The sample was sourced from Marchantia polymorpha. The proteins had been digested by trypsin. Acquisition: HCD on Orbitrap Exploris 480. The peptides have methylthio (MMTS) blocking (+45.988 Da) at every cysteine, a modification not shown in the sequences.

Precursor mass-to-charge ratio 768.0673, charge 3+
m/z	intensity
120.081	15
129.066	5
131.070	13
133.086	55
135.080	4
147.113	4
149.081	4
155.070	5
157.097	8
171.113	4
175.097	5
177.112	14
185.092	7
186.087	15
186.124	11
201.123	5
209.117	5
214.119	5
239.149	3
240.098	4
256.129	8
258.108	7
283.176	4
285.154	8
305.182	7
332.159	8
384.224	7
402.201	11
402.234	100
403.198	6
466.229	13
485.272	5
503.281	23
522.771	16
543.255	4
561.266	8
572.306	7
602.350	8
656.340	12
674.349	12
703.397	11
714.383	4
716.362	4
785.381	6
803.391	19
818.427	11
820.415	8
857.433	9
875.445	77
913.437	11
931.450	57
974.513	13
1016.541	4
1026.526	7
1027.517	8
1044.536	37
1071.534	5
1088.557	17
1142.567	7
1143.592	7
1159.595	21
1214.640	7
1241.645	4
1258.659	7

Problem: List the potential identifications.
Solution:
1. SPFAGTIEQIVANVGDTVTPGTK: strong

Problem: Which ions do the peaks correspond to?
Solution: y4 = 402.234, y9 = 875.445, b9 = 931.450, b10 = 1044.536, y5 = 503.281, y12 = 1159.595, b8 = 803.391, y11 = 1088.557, F immonium = 120.081, internal AN = 186.087, y10 = 974.513, b7-18 = 656.340, b7 = 674.349, b9-18 = 913.437, y7 = 703.397, y8 = 818.427, internal NV-28 = 186.124, y9-18 = 857.433, internal VAN = 285.154, b3 = 332.159, b10-17 = 1027.517, y6 = 602.350, b6 = 561.266, internal TPG = 256.129, a2 = 157.097, internal EQ = 258.108, b2 = 185.092, y13 = 1258.659, b11 = 1143.592, y4-18 = 384.224, y12-17 = 1142.567, y3 = 305.182, b12 = 1214.640, b10-18 = 1026.526, b8-18 = 785.381, b4 = 403.198, y5-18 = 485.272, internal TV = 201.123, y11-17 = 1071.534, internal AG = 129.066, internal NV = 214.119, y13-17 = 1241.645, y1 = 147.113, b6-18 = 543.255, internal EQ-18 = 240.098, internal VA = 171.113, a10 = 1016.541

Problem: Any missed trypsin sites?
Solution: Count: 0.

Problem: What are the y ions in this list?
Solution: y1, y3, y4, y5, y6, y7, y8, y9, y10, y11, y12 and y13.